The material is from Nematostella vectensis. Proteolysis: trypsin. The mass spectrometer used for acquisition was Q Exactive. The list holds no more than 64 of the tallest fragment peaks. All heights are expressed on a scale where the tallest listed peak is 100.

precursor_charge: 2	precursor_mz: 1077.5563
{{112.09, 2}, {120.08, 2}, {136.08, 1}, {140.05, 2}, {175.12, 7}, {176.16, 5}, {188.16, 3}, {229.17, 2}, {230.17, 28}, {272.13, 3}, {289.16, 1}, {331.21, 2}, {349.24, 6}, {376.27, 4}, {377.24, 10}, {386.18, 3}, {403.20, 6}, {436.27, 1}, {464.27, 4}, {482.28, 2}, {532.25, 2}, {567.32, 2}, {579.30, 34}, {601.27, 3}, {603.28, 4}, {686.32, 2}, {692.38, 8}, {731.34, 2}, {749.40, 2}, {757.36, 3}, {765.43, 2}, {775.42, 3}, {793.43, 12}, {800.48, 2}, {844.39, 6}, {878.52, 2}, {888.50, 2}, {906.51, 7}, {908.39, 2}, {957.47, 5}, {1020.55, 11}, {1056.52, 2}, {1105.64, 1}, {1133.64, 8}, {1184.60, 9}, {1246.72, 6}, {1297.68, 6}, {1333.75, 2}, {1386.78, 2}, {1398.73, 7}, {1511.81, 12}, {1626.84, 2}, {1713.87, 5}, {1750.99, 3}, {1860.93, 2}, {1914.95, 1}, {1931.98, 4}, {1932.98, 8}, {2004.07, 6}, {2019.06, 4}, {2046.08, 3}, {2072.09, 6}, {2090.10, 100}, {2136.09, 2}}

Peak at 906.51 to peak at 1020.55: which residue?
The gap equals 114.04 and corresponds to asparagine (N), which has a residue mass of 114.04.

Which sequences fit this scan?
[TMT6plex]-FSDLTINLLSAM[Oxidation]AENNR (prob. 99%)

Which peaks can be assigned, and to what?
112.09: Imm-R-NH3 | 120.08: Imm-F | 175.12: y1 | 230.17: intact tag | 272.13: y2-NH3 | 289.16: y2 | 349.24: a1 | 377.24: b1 | 386.18: y3-NH3 | 403.20: y3 | 436.27: a2 | 464.27: b2 | 532.25: y4 | 579.30: b3 | 603.28: y5 | 686.32: y6-CH4SO | 692.38: b4 | 757.36: y7-CH4SO | 765.43: a5 | 775.42: b5-H2O | 793.43: b5 | 844.39: y8-CH4SO | 878.52: a6 | 888.50: b6-H2O | 906.51: b6 | 908.39: y8 | 957.47: y9-CH4SO | 1020.55: b7 | 1105.64: a8 | 1133.64: b8 | 1184.60: y11-CH4SO | 1246.72: b9 | 1297.68: y12-CH4SO | 1333.75: b10 | 1386.78: b11-H2O | 1398.73: y13-CH4SO | 1511.81: y14-CH4SO | 1626.84: y15-CH4SO | 1713.87: y16-CH4SO